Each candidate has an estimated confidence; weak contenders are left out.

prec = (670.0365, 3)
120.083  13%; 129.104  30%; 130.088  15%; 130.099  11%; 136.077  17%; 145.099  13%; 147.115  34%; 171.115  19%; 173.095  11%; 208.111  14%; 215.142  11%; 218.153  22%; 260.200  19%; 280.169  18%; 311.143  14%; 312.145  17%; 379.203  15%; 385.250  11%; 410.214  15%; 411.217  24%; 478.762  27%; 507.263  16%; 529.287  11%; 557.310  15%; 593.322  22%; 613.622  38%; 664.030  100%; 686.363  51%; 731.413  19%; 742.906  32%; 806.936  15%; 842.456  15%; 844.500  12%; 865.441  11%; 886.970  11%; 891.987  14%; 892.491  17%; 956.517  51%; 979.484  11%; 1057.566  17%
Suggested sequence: QPVAQIWGSRPEEIAGAAK 99%
Modifications: none; Formula: C89H142N26O27; Matched intensity: 54%; Bonds covered: 9 of 18; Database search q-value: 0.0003
Fragment assignments:
147.115	y_1+
218.153	y_2+
145.099	y_3++
593.322	y_12++
686.363	y_13++
742.906	y_14++
806.936	y_15++
842.456	y_16++
891.987	y_17++
129.104	y_1-H2O+
130.088	y_1-NH3+
208.111	b_2-H2O+
379.203	b_4-NH3+
507.263	b_5-NH3+
886.970	b_17-H2O++
664.030	p-H2O+++
171.115	int VA
892.491	y_17++ iso1

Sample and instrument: Digestion enzyme: trypsin. Acquired on Q Exactive HF-X with HCD.